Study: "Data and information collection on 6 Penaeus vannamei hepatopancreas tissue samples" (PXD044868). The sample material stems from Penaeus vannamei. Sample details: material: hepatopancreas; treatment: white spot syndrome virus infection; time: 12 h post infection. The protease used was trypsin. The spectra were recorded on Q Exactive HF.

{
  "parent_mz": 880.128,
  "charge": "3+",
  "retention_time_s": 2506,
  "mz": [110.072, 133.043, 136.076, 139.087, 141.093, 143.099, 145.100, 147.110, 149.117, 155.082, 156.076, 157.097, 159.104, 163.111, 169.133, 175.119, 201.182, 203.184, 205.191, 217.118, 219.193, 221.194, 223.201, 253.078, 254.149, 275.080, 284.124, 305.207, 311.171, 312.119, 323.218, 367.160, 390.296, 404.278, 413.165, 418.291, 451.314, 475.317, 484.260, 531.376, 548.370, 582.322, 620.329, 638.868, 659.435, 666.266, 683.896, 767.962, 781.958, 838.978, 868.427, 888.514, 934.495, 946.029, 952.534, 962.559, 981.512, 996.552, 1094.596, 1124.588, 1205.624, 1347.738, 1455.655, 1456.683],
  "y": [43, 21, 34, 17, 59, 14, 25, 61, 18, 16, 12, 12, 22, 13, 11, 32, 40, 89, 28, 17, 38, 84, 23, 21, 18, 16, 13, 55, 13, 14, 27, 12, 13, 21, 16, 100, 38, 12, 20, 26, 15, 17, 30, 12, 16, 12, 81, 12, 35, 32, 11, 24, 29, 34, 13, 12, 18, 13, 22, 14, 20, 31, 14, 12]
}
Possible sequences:
1. [iTRAQ8plex]-ILQC[Carbamidomethyl]DK[iTRAQ8plex]PVNVDTSGC[Carbamidomethyl]NIP, probability 0.99
Modifications: an iTRAQ 8-plex tag on the N-terminus, carbamidomethylation on C4, an iTRAQ 8-plex tag on K6 and carbamidomethylation on C15 | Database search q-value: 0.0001 | Peptide ends: one end was not made by the enzyme | Order not shown by the fragments: C4-D5, P7-V8, S13-N16, I17-P18
What each peak is: b1 at 418.291; b2 at 531.376; b3 at 659.435; b5 at 934.495; b6(2+) at 683.896; b8(2+) at 781.958; b9(2+) at 838.978; b10(2+) at 888.514; b11(2+) at 946.029; b12(2+) at 996.552; b16(2+) at 1205.624; a1 at 390.296; internal PVN at 311.171; immonium C(cam) at 133.043